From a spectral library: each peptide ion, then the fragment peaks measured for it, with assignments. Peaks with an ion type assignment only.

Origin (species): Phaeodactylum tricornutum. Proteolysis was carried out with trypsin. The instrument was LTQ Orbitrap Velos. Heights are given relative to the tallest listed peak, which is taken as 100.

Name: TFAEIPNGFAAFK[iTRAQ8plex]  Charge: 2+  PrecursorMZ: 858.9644
173.09 6 AE-CO internal
184.11 4 PN-CO internal
191.12 6 FA-CO internal
201.09 34 AE internal
212.10 17 PN internal
215.14 5 EI-CO internal
219.11 14 FA internal
221.13 97 a2+
231.11 4 b2-H2O+
243.13 3 EI internal
249.12 100 b2+
269.12 19 PNG internal
302.15 8 b3-H2O+
314.17 4 AEI internal
319.14 4 NGF internal
320.16 74 b3+
348.15 10 FAE internal
416.19 8 PNGF internal
421.21 13 a4+
431.20 5 b4-H2O+
449.20 25 b4+
451.31 32 y1+
487.23 5 PNGFA internal
558.27 5 PNGFAA internal
598.38 22 y2+
669.42 20 y3+
740.46 14 y4+
944.55 8 y6+
1058.59 4 y7+
1155.64 12 y8+
ID confidence: high

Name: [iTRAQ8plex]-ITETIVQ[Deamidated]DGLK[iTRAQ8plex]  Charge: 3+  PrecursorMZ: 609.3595
102.06 8 E immonium
201.12 9 VQ[Deamidated]-CO internal
229.12 10 VQ[Deamidated] internal
282.70 5 y2++
305.21 17 cleaved tag
344.14 5 VQ[Deamidated]D internal
418.29 36 b1+
451.32 100 y1+
519.34 9 b2+
564.40 33 y2+
621.42 34 y3+
648.38 33 b3+
731.42 47 b4-H2O+
736.45 33 y4+
749.43 66 b4+
834.51 6 a5+
844.51 18 b5-H2O+
847.48 9 y5-H2O+
862.51 52 b5+
865.49 31 y5+
961.59 20 b6+
964.56 15 y6+
1262.68 11 b9+
ID confidence: high

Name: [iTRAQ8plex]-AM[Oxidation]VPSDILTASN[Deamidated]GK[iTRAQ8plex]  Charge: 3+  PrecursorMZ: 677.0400
145.10 5 TA-CO internal
159.08 4 AS internal
173.09 6 TA internal
197.13 6 VP internal
215.14 4 LT internal
282.11 7 PSD-H2O internal
300.12 47 PSD internal
305.21 9 cleaved tag
312.18 4 y3++
355.70 13 y4++
376.25 9 b1+
413.20 7 PSDI internal
432.74 4 y6-H2O++
451.31 19 y1+
508.34 42 y2+
523.28 25 b2+
558.35 6 b3-CH4SO+
594.36 10 a3+
605.35 4 y3-H2O+
622.35 94 b3+
623.36 56 y3+
692.38 11 y4-H2O+
710.39 82 y4+
763.43 6 y5-H2O+
781.43 31 y5+
806.43 6 b5+
857.46 9 b6-CH4SO+
864.47 8 y6-H2O+
882.48 37 y6+
921.46 100 b6+
970.54 4 b7-CH4SO+
977.55 4 y7-H2O+
995.57 5 y7+
1034.55 59 b7+
1147.63 15 b8+
ID confidence: high

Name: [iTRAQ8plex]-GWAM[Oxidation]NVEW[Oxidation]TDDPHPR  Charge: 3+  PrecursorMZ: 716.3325
102.06 3 E immonium
110.07 2 H immonium
159.09 2 W immonium
175.12 6 y1+
186.12 5 NV-CO internal
207.12 3 PH-CO internal
214.12 2 NV internal
235.12 4 PH internal
253.65 12 y4++
255.15 4 y2-NH3+
262.09 7 M[Oxidation]N internal
272.17 28 y2+
286.12 2 W[Oxidation]T-H2O internal
304.13 2 W[Oxidation]T internal
333.12 3 AM[Oxidation]N internal
362.23 9 b1+
409.23 5 y3+
489.26 3 y4-NH3+
506.28 100 y4+
511.23 3 y8-H2O++
520.31 7 a2+
548.31 20 b2+
591.35 3 a3+
619.35 39 b3+
621.31 9 y5+
702.38 4 b4-CH4SO+
736.34 10 y6+
766.38 18 b4+
837.38 19 y7+
880.43 26 b5+
915.50 3 b6-CH4SO+
979.50 6 b6+
1021.45 2 y8-H2O+
1039.46 22 y8+
1044.54 3 b7-CH4SO+
1108.54 9 b7+
1150.48 7 y9-H2O+
1168.50 27 y9+
1267.57 3 y10+
ID confidence: fairly high